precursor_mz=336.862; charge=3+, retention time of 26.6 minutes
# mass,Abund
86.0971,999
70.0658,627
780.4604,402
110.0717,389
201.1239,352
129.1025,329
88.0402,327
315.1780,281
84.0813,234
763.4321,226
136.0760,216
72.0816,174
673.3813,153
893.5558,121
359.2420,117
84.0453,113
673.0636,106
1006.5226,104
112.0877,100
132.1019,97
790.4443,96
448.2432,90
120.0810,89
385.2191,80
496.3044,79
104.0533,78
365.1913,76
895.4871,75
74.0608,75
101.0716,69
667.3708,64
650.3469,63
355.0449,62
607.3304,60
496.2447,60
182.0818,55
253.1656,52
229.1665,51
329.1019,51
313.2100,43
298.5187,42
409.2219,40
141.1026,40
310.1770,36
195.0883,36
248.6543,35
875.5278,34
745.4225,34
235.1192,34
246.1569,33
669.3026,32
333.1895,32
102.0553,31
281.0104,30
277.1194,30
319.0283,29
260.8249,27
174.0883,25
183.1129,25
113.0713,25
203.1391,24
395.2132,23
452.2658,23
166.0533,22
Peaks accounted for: 132.1019 [y1 +L] | 203.1391 [y2 +A] | 359.2420 [y3 +R] | 496.3044 [y4 +H] | 248.6543 [y4^2+] | 780.4604 [y6 +RQ] | 260.8249 [y6^3+] | 893.5558 [y7 +L] | 298.5187 [y7^3+] | 385.2191 [b3 +DLR] | 650.3469 [b5 +QH] | 607.3304 [y5-NH3] | 763.4321 [y6-NH3] | 496.2447 [b4-NH3] | 395.2132 [b6-NH3^2+] | 88.0402 [a1] | 201.1239 [a2] | 84.0453 [imm. Q-NH3] | 86.0971 [imm. L/I] | 101.0716 [imm. Q] | 110.0717 [imm. H] | 112.0877 [imm. R-NH3]
Proposed peptides:
#1 DLRQHRAL: 99%
Modified residues: none
Bonds covered: 7 of 7
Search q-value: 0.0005
From protein: Importin-11 (IPO11, Q9UI26)
Organism: Homo sapiens
Order not shown by the fragments: none

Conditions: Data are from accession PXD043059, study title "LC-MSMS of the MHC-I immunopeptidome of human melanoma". Species: Homo sapiens. Conditions of this sample: extract: MHC class I immunoprecipitated peptides. The peptides were measured without protease digestion. Spectra from orbitrap.